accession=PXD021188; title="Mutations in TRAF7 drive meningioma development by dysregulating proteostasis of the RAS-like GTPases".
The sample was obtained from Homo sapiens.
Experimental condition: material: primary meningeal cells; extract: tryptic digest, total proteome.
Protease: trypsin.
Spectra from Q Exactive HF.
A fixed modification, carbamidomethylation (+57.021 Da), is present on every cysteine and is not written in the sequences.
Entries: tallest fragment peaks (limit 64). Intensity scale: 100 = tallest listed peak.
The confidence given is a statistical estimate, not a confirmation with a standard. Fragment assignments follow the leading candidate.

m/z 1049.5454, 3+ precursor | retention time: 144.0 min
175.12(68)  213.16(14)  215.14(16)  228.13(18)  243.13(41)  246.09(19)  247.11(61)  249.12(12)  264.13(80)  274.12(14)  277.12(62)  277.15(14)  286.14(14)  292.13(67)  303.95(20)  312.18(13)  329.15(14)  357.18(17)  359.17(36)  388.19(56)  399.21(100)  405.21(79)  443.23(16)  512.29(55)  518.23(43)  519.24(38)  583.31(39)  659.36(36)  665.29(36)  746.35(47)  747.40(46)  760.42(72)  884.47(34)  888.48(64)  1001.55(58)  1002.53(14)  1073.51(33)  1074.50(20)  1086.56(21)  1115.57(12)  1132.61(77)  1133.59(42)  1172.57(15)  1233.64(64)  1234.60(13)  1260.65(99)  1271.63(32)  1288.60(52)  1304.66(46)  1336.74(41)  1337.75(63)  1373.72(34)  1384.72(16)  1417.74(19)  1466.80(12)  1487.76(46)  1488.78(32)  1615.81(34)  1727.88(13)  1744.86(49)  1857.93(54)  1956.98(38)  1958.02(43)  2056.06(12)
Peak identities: 175.12 y1 | 312.18 y2 | 399.21 y3 | 512.29 y4 | 659.36 y5 | 760.42 y6 | 888.48 y7 | 1001.55 y8 | 1132.61 y9 | 1260.65 y10 | 1373.72 y11 | 1487.76 y12 | 1615.81 y13 | 1744.86 y14 | 292.13 b2 | 405.21 b3 | 1115.57 y9-NH3 | 1727.88 y14-NH3 | 274.12 b2-H2O | 388.19 b3-NH3 | 746.35 b6-NH3 | 1073.51 b9-H2O | 1074.50 b9-NH3 | 1172.57 b10-H2O | 1271.63 b11-H2O | 1384.72 b12-H2O | 264.13 a2 | 213.16 internal VL | 215.14 internal LE-CO | 228.13 internal NL | 243.13 internal LE | 246.09 internal MN | 249.12 internal TF | 329.15 internal EQA | 357.18 internal NLE | 359.17 internal LMN
Likeliest peptide: QYLMNLEQAVVLEQNLQMLQTFISHR, secure
PTMs: none; Chemical formula: C139H224N38O41S2; Theoretical neutral mass: 3145.6053 Da; Cleavages seen: 16 of 25; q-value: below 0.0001; Protein's organism: Homo sapiens; Residues whose order the peaks leave open: Q1-Y2, M4-L12